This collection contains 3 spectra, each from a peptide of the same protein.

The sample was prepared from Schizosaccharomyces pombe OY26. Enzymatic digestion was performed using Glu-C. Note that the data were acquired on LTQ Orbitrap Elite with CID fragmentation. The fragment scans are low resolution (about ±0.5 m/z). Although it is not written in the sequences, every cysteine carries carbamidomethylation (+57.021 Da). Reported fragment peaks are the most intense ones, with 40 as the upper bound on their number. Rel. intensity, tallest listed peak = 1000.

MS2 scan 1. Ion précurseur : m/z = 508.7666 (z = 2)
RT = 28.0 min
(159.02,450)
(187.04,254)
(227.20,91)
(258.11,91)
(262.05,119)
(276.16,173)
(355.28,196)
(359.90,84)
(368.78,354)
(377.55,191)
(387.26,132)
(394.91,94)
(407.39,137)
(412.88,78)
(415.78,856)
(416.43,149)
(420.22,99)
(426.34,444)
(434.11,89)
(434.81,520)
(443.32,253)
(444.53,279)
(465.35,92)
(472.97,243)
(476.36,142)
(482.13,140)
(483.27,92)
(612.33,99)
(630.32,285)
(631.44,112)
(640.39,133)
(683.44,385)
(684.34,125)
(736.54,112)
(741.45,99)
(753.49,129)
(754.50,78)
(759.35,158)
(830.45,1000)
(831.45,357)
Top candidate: SVAEKPEKE 99%
Labelled peaks: 830.45: y7, 415.78: y7++, 159.02: a2, 831.45: y7 M+1, 630.32: y5, 187.04: b2, 276.16: y2, 759.35: y6, 387.26: b4, 631.44: y5 M+1, 612.33: b6, 741.45: b7, 465.35: y8++, 258.11: b3

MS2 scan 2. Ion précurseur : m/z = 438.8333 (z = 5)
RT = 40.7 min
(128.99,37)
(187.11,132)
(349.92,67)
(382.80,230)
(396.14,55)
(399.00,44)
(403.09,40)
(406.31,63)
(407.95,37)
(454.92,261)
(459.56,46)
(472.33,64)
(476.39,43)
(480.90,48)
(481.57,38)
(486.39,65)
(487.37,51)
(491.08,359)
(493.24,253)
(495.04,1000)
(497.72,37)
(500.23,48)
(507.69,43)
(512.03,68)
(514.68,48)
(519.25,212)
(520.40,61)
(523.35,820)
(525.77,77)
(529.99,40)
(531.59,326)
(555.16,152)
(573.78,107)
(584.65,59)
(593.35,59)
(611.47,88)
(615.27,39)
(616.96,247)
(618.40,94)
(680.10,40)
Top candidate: TLKANADDSEGKQTLVSKRE 99%
Labelled peaks: 523.35: b10++, 531.59: y14+++, 454.92: y12+++, 493.24: y13+++, 616.96: y17+++, 382.80: y10+++, 519.25: y4, 555.16: y15+++, 187.11: a2, 573.78: y10++, 618.40: y5, 520.40: y4 M+1

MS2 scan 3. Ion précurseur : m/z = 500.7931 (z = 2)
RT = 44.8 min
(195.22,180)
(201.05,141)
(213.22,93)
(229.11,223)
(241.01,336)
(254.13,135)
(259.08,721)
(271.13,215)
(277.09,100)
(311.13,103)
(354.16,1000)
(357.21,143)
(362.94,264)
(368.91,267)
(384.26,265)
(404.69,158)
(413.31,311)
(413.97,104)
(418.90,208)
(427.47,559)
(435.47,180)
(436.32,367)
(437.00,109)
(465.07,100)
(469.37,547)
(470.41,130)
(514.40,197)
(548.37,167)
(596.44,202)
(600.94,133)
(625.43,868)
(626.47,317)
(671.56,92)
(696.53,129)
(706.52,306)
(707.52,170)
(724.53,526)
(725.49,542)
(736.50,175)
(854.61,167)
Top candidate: NRLLKVEE 99%
Labelled peaks: 625.43: b5, 427.47: b7++, 724.53: b6, 626.47: b5 M+1, 706.52: b6-H2O, 384.26: b3, 362.94: b6++, 271.13: b2, 254.13: b2-NH3, 277.09: y2

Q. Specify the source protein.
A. Uncharacterized protein C713.09 (SPBC713.09, Q9C1W6).

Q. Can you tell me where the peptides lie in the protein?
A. SVAEKPEKE (102-110), TLKANADDSEGKQTLVSKRE (183-202), NRLLKVEE (242-249).

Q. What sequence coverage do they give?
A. Sequence coverage: 37/395 residues, 9%.